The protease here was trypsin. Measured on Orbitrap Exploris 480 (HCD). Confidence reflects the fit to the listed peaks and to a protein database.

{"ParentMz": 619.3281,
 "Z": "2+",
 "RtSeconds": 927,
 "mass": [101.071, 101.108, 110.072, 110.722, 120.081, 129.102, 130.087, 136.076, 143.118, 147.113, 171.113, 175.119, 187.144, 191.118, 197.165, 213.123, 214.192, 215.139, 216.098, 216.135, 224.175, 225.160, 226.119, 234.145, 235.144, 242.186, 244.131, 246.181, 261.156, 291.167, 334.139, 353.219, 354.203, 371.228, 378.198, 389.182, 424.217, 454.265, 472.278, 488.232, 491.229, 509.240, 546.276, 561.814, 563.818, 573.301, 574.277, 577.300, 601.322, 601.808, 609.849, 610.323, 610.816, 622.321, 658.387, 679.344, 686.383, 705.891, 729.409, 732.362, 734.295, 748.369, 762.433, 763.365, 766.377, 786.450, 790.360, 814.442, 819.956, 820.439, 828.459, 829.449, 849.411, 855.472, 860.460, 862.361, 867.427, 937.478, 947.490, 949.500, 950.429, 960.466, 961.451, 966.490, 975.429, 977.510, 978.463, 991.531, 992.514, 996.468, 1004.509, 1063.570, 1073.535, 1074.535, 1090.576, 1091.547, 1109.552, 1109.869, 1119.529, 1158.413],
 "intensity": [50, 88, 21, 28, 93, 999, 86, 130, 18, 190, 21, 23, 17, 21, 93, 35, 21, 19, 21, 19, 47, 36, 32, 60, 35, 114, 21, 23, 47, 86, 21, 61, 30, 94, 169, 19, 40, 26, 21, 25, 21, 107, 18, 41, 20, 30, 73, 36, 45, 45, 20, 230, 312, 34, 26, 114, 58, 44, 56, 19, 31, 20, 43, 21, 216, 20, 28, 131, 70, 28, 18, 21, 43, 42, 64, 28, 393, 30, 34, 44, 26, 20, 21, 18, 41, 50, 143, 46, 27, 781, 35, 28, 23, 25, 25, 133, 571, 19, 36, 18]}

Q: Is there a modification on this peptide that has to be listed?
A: No, nothing to report.

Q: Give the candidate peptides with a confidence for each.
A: KLETSGLMSGSK
Confidence: 0.99
Other possibilities: none

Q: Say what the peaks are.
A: a1 = 101.108, y1-H2O = 129.102, y1-NH3 = 130.087, internal GL-CO = 143.118, y1 = 147.113, internal GL = 171.113, a2 = 214.192, y2-H2O = 216.135, b2-H2O = 224.175, b2-NH3 = 225.160, y2 = 234.145, b2 = 242.186, y3 = 291.167, b3-H2O = 353.219, b3-NH3 = 354.203, b3 = 371.228, y4 = 378.198, b4-H2O = 454.265, b4 = 472.278, y5-H2O = 491.229, y5 = 509.240, b11 2+ = 546.276, p-H2O 2+ = 610.323, p-NH3 2+ = 610.816, y6 = 622.321, y7 = 679.344, b7 = 729.409, y8-H2O = 748.369, y8 = 766.377, y9-H2O = 849.411, b8 = 860.460, y9 = 867.427, b9 = 947.490, y10-H2O = 978.463, y10 = 996.468, b10 = 1004.509, b11-H2O = 1073.535, b11-H2O isotope = 1074.535, b11 = 1091.547, y11 = 1109.552

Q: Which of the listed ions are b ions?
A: b2, b3, b4, b7, b8, b9, b10 and b11.

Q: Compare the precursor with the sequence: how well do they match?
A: Calculated m/z 619.3265 implies an error of +2.6 ppm.

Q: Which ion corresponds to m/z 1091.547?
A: The peak at m/z 1091.547 is the ion b11, which here means the first 11 residues (KLETSGLMSGS), charge 1+.